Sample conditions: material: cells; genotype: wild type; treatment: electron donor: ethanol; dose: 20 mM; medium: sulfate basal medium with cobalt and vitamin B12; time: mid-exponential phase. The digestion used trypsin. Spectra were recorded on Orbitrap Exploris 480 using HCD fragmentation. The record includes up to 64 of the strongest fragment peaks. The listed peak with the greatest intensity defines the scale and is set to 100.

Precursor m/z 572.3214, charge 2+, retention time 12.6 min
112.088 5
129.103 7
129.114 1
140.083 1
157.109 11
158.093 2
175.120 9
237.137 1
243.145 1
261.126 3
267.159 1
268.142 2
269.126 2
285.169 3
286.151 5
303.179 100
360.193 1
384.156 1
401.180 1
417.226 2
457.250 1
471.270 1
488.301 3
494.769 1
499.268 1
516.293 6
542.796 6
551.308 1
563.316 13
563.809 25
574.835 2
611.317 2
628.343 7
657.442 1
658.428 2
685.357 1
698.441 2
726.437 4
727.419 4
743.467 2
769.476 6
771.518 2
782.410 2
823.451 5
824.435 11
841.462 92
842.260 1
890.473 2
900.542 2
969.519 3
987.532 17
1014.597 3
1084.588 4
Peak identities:
175.12 y1 +R
303.18 y2 +Q
628.34 y5 +PLD
727.42 y6 +V
890.47 y7 +Y
987.53 y8 +P
417.23 b3 +RPY
516.29 b4 +V
726.44 b6 +PL
841.46 b7 +D
969.52 b8 +Q
157.11 y1-H2O
158.09 y1-NH3
285.17 y2-H2O
286.15 y2-NH3
401.18 y3-NH3
611.32 y5-NH3
237.14 b2-NH3
499.27 b4-NH3
823.45 b7-H2O
824.44 b7-NH3
129.11 a1
488.30 a4
698.44 a6
563.32 precursor-H2O(2+)
563.81 precursor-NH3(2+)
261.13 internal PY
360.19 internal PYV
457.25 internal PYVP
685.36 internal PYVPLD
112.09 imm(R-NH3)
Putative peptide: RPYVPLDQR - near certain, 99%
PTMs: none; Formula: C51H82N16O14; Theoretical neutral mass: 1142.6196 Da; Precursor mass error: +7.5 ppm; Intensity explained: 87%; Bond coverage: 7 of 8; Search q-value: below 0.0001; Precursor neutral mass: 1142.628 Da; Order taken from the database: P5-L6